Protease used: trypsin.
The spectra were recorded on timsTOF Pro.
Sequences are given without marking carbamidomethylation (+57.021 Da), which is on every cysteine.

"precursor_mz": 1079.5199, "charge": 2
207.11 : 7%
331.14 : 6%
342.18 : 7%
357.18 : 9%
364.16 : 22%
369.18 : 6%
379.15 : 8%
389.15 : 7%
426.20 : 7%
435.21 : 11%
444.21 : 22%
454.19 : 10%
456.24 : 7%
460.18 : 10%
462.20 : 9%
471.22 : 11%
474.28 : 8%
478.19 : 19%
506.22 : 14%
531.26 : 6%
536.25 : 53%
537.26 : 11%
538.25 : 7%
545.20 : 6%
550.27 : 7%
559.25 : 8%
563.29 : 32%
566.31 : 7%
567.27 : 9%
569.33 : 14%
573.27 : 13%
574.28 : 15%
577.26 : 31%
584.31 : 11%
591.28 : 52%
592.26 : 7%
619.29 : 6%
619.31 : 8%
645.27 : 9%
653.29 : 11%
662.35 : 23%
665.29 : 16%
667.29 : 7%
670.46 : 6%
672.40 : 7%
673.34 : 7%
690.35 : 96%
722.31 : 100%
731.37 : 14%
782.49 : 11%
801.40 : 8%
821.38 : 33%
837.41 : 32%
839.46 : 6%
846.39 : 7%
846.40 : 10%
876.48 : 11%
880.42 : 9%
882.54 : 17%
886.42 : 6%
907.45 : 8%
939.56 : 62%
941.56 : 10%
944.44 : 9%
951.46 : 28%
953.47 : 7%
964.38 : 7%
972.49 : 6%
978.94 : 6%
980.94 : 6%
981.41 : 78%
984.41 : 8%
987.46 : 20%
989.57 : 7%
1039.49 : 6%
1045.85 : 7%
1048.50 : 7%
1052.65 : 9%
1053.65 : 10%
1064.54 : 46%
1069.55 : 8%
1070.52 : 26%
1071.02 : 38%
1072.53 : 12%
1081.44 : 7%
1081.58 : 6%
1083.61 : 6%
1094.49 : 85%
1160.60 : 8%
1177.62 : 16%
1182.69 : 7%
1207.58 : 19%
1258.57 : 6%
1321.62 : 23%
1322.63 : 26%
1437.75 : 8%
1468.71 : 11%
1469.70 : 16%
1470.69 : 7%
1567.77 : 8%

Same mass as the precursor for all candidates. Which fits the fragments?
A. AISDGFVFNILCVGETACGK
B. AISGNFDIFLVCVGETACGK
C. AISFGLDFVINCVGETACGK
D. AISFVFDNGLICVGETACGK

Best fit: A

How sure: 0.99
Marked peaks: 364.16 y3+; 369.18 b4-H2O+; 426.20 b5-H2O+; 435.21 y4+; 444.21 b5+; 536.25 y5+; 573.27 b6-H2O+; 591.28 b6+; 662.35 a7+; 665.29 y6+; 690.35 b7+; 722.31 y7+; 821.38 y8+; 837.41 b8+; 886.42 y16++; 951.46 b9+; 964.38 y9-NH3+; 978.94 y18-NH3++; 981.41 y9+; 987.46 y18++; 1064.54 b10+; 1070.52 p-H2O++; 1071.02 p-NH3++; 1094.49 y10+; 1160.60 b11-NH3+; 1177.62 b11+; 1207.58 y11+; 1321.62 y12+; 1322.63 y12+ isotope; 1468.71 y13+; 1469.70 y13+ isotope; 1567.77 y14+